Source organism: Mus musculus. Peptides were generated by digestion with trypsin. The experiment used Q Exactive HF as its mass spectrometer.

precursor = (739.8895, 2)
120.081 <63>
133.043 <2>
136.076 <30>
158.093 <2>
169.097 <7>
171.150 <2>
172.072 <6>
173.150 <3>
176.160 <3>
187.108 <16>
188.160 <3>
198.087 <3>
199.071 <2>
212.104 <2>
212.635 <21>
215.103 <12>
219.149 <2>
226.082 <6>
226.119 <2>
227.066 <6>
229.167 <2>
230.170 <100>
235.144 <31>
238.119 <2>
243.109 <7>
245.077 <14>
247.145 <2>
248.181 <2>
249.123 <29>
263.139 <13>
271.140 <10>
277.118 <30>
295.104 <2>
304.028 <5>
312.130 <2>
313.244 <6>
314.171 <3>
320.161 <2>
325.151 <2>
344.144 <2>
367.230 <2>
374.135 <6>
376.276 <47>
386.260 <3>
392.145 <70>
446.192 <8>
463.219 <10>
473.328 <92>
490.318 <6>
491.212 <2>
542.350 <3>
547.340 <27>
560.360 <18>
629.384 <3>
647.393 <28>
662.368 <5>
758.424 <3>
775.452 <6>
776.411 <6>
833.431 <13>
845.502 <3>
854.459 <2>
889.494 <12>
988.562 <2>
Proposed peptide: FEDVVNQSSPK[TMT6plex], very strong
PTMs: a TMT 6/10/11-plex tag on K11 | Chemical formula: C62[13C]4H104N15[15N]O22 | Monoisotopic mass: 1477.7616 Da | Protein's organism: Mus musculus | Order not shown by the fragments: F1-E2
Labelled peaks: immonium F at 120.081, int DV-28 at 187.108, int DV at 215.103, int ED-18 at 227.066, whole tag at 230.170, int NQ at 243.109, int ED at 245.077, a2 at 249.123, b2 at 277.118, int DVV at 314.171, int EDV at 344.144, b3-18 at 374.135, y1 at 376.276, b3 at 392.145, a4 at 463.219, y2 at 473.328, b4 at 491.212, y3-18 at 542.350, y3 at 560.360, y4-18 at 629.384, y4 at 647.393, y5-17 at 758.424, y5 at 775.452, y6 at 889.494, y7 at 988.562